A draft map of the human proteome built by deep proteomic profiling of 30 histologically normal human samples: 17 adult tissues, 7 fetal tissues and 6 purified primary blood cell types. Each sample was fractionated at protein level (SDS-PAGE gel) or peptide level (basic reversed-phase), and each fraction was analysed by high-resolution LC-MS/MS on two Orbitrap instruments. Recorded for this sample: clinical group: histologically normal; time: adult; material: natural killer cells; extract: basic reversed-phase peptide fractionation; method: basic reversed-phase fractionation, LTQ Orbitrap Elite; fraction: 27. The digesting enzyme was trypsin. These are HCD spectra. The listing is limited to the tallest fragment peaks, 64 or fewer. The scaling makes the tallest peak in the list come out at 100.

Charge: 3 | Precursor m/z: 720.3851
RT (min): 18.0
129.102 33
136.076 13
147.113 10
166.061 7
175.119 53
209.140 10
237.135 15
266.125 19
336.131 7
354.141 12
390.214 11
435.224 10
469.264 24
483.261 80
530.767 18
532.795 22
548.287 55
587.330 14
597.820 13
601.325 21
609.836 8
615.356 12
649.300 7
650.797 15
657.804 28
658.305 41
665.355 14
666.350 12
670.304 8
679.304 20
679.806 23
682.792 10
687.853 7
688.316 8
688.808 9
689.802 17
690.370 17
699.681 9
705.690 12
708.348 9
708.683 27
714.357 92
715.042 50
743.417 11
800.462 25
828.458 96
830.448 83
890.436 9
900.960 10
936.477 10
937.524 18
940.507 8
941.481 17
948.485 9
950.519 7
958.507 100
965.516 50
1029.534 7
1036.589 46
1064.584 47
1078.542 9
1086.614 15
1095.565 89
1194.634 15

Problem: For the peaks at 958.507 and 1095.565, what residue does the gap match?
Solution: Here the gap is 137.058, a match for histidine (H) with its residue mass of 137.059.

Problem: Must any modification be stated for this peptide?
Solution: No.

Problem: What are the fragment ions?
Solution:
175.12 y1+
209.14 internal HV-CO
237.14 internal HV
266.13 internal HQ
483.26 b8++
532.80 b9++
548.29 y9++
597.82 y10++
601.33 b10++
615.36 y5+
665.36 b11++
666.35 y11++
743.42 y6+
800.46 a7+
828.46 b7+
830.45 y7+
900.96 b15++
936.48 b16++
937.52 a8+
941.48 y8-NH3+
948.49 b8-NH3+
958.51 y8+
965.52 b8+
1036.59 a9+
1064.58 b9+
1078.54 y9-NH3+
1095.57 y9+
1194.63 y10+

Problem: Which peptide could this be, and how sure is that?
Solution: RLEQSTLHVHQSQQQALR - firm, 99%

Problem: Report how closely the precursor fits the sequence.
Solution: Referenced to the computed m/z of 720.3858, the error is -1.0 ppm.